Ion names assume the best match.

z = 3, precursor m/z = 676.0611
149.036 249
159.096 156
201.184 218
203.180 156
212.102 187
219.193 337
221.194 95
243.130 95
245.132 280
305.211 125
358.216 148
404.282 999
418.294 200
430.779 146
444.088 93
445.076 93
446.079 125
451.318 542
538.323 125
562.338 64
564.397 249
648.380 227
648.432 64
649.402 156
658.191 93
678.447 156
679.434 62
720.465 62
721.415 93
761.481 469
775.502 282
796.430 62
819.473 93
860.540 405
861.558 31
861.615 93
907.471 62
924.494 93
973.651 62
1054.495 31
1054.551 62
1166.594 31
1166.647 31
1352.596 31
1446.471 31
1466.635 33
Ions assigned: 212.102 internal PN, 305.211 tag ion, 404.282 b1, 451.318 y1, 564.397 y2, 678.447 y3, 761.481 b4, 775.502 y4, 860.540 b5, 907.471 y5-NH3, 924.494 y5, 973.651 b6
Possible sequences:
1. (itraq8)-VPFLVLEC(mmts)PNLK(itraq8) [very high]
Monoisotopic mass: 2025.1616 Da | Mass error: -0.1 ppm | Share of listed intensity explained: 48% | Measured neutral mass: 2025.161 Da | Stretches of unproven order: P2-L4

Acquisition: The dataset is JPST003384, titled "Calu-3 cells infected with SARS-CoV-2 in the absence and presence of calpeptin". This one is from Homo sapiens. The study examines how the proteome of the human lung adenocarcinoma cell line Calu-3 changes on SARS-CoV-2 infection. Infection was done with and without calpeptin, a cysteine protease inhibitor that acts on the viral protease Mpro and on host cathepsin L and calpain. Each sample was fractionated, apparently by cation exchange, and the fractions were analysed by LC-MS/MS. Recorded for this sample: strain: Calu-3; material: cells. The proteins underwent trypsin digestion. Mass spectrometer: TripleTOF 5600.